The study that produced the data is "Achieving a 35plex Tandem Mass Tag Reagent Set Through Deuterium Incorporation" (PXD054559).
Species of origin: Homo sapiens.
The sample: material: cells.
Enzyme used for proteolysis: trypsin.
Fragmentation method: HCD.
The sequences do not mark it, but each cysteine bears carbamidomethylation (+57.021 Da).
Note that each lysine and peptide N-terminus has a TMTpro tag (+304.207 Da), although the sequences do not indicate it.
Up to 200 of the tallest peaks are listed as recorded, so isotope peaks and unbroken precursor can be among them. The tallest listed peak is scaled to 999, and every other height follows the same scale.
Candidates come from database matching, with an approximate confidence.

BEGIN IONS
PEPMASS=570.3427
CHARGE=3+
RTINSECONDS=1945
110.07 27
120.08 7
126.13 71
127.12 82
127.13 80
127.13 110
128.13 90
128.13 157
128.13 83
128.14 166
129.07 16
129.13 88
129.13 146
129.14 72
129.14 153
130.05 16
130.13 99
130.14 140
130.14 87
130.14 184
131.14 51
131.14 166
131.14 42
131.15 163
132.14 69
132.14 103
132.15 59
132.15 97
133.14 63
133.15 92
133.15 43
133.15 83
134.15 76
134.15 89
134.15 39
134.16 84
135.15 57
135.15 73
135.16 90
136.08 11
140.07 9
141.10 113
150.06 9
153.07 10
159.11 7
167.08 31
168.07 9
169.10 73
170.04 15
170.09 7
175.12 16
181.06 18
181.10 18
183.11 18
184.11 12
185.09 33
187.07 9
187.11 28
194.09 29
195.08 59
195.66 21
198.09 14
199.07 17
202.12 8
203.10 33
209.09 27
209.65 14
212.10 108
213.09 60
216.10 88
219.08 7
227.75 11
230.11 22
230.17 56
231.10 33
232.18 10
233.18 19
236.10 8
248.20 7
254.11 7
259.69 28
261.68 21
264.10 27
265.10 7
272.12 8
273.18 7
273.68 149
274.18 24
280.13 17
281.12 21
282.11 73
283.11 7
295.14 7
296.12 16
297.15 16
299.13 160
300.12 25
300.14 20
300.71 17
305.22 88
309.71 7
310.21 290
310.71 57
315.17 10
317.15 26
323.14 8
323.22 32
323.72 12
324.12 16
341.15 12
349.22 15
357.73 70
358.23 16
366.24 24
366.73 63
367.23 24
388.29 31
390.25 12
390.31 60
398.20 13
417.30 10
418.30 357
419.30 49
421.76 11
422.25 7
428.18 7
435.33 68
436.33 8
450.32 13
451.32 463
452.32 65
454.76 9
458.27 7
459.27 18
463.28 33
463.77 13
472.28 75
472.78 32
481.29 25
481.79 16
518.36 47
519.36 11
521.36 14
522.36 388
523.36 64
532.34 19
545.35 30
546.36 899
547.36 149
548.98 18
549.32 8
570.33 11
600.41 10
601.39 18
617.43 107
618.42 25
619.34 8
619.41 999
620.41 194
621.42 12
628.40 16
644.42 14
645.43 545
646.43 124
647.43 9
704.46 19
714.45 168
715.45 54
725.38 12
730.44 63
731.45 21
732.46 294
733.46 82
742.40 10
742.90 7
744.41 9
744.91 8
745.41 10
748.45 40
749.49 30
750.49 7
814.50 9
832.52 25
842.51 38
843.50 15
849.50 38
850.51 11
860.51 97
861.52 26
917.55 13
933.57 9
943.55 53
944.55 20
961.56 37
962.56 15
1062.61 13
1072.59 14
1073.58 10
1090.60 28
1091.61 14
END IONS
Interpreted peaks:
mz,ion
126.13,reporter
127.12,reporter
127.13,reporter
127.13,reporter
128.13,reporter
128.13,reporter
128.13,reporter
128.14,reporter
129.13,reporter
129.13,reporter
129.14,reporter
129.14,reporter
130.13,reporter
130.14,reporter
130.14,reporter
130.14,reporter
131.14,reporter
131.14,reporter
131.14,reporter
131.15,reporter
132.14,reporter
132.14,reporter
132.15,reporter
132.15,reporter
133.14,reporter
133.15,reporter
133.15,reporter
133.15,reporter
134.15,reporter
134.15,reporter
134.15,reporter
134.16,reporter
135.15,reporter
135.15,reporter
135.16,reporter
141.10,int. PA-CO
159.11,int. VS-CO
169.10,int. PA
187.11,int. VS
198.09,int. SQ-H2O
202.12,int. QT-CO
203.10,int. TE-CO
212.10,int. QT-H2O
213.09,int. TE-H2O
216.10,int. SQ
230.11,int. QT
231.10,int. TE
261.68,y2 2+
297.15,int. QVS-H2O
299.13,int. SQT-H2O
300.14,int. SQT-H2O isotope
305.22,intact tag
310.21,y3 2+
310.71,y3 2+ isotope
315.17,int. QVS
317.15,int. SQT
390.31,a1
418.30,b1
419.30,b1 isotope
451.32,y1
452.32,y1 isotope
518.36,a2
519.36,a2 isotope
522.36,y2
523.36,y2 isotope
546.36,b2
547.36,b2 isotope
617.43,a3
619.41,y3
620.41,y3 isotope
621.42,y3 2nd isotope
628.40,b3-NH3
645.43,b3
646.43,b3 isotope
647.43,b3 2nd isotope
704.46,a4
714.45,b4-H2O
715.45,b4-H2O isotope
730.44,y4-H2O
731.45,y4-H2O isotope
732.46,b4
733.46,b4 isotope
748.45,y4
832.52,a5
842.51,b5-H2O
849.50,y5
850.51,y5 isotope
860.51,b5
861.52,b5 isotope
933.57,a6
943.55,b6-H2O
944.55,b6-H2O isotope
961.56,b6
962.56,b6 isotope
1062.61,a7
1072.59,b7-H2O
1073.58,b7-NH3
1090.60,b7
1091.61,b7 isotope
Suggested sequence: LQVSQTEPAK
Estimated confidence: almost certain
Mods: only the fixed ones
Calculated monoisotopic mass: 1708.0016 Da
Intensity explained: 84%
Bonds covered: 9 of 9
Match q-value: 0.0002
Precursor neutral mass: 1708.006 Da
Stretches of unproven order: none